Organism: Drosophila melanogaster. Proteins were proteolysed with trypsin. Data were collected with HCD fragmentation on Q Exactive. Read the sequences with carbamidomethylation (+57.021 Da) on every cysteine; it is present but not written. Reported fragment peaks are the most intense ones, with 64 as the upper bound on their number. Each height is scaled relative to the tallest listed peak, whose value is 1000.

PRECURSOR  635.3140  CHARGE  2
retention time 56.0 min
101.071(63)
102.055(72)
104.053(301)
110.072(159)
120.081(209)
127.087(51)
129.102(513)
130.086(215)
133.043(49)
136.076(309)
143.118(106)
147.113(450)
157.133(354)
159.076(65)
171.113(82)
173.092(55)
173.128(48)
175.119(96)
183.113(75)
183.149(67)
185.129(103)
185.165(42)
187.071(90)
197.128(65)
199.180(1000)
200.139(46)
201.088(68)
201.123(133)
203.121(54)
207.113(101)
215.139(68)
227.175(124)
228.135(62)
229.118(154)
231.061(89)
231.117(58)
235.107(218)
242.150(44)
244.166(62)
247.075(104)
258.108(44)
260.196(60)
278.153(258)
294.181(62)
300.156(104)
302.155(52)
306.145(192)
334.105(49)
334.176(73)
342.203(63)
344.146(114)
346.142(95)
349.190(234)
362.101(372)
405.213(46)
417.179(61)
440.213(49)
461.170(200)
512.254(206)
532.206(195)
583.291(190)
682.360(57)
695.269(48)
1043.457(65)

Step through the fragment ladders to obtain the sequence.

Precursor m/z 635.3140, charge 2+, neutral mass 1268.613 Da.

We read the y series from the C-terminus, starting from water plus a proton (19.018):
y1 147.113: +128.095 = K
y2 278.153: +131.040 = M
y3 349.190: +71.037 = A
y4 512.254: +163.064 = Y
y5 583.291: +71.037 = A
y6 682.360: +99.069 = V
y(n) 1043.457: +361.097 = an open gap
MH+ minus the last y ion: 226.16 = tentatively L/I + L/I

Series: b; read from: N-terminus; start: a proton (1.007):
b2 227.175: +226.168 = tentatively L/I + L/I
b3 342.203: +115.028 = D

Across the two ladders, b 342.203 to the complement of y 682.360: 246.06 = possibly D + M

Combined: {226.168}D{246.06}VAYAMK. These steps give only the mass of each gap.

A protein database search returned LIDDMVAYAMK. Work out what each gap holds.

226.168 = LI (calculated 226.168)
246.06 = DM (calculated 246.067)
Peptide mass: 1268.614 Da (calculated).

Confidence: secure
Peaks accounted for: imm(M) 104.053, y1-H2O 129.102, y1-NH3 130.086, imm(Y) 136.076, y1 147.113, a2 199.180, b2 227.175, y2 278.153, internal-MVA 302.155, internal-AYA 306.145, internal-VAY 334.176, b3 342.203, internal-IDD 344.146, internal-DMV 346.142, y3 349.190, internal-DDM 362.101, internal-VAYA 405.213, internal-DMVA 417.179, internal-DDMV 461.170, y4 512.254, y5 583.291, y6 682.360, y9 1043.457